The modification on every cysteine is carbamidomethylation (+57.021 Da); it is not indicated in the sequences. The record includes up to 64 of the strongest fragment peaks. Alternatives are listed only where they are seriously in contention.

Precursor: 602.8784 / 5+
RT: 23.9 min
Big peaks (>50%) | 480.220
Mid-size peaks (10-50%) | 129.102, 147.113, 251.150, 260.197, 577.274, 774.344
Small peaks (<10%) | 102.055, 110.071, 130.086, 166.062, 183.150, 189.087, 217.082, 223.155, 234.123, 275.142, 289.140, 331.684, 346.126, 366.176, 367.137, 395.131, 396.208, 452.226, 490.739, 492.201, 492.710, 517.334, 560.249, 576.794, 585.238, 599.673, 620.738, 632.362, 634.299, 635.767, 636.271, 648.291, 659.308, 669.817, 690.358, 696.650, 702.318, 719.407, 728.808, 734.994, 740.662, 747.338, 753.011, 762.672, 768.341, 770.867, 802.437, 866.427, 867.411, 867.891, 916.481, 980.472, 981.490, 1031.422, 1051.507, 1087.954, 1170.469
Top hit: LHDNPLTDENKEHEADTANM[Oxidation]SDKELK
Assignment confidence: confident
Molecular formula: C123H196N36O50S
Theoretical neutral mass: 3009.3622 Da
Precursor error: -2.2 ppm
Species: Homo sapiens
Precursor neutral mass: 3009.356 Da
Residues whose order the peaks leave open: L1-H2, N10-E14, D16-T17, M20-S21, K23-E24
Fragment assignments: y(1) = 147.113; y(2) = 260.197; y(4) = 517.334; y(5) = 632.362; y(7) = 866.427; y(8) = 980.472; y(8)^2 = 490.739; y(9) = 1051.507; y(11)^2 = 634.299; y(12)^2 = 669.817; y(17)^3 = 659.308; y(18)^3 = 702.318; y(19)^3 = 740.662; y(20)^3 = 774.344; b(2) = 251.150; b(3) = 366.176; b(4) = 480.220; b(5) = 577.274; b(5)^2 = 289.140; b(6) = 690.358; b(7)^2 = 396.208; y(1)-H2O = 129.102; y(1)-NH3 = 130.086; b(5)-NH3 = 560.249; a(2) = 223.155; a(4) = 452.226; internal TD-CO = 189.087; internal TD = 217.082; internal TDE = 346.126; internal HDN = 367.137; imm E = 102.055; imm H = 110.071

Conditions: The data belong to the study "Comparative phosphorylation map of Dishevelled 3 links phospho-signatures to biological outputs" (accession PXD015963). This one is from Homo sapiens. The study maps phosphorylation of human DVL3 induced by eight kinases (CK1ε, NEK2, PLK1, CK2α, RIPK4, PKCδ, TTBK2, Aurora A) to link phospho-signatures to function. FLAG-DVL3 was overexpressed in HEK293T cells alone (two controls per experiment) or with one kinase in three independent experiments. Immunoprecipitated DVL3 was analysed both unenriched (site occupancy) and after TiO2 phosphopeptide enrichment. Sample details: strain: HEK293T; material: cells, anti-FLAG immunoprecipitate (DVL3 gel band); genotype: FLAG-DVL3 overexpression; treatment: PKCδ co-expression; extract: TiO2 phosphopeptide enrichment. Protein cleavage by trypsin. Peptides were fragmented with HCD and the spectra were recorded on LTQ Orbitrap Elite.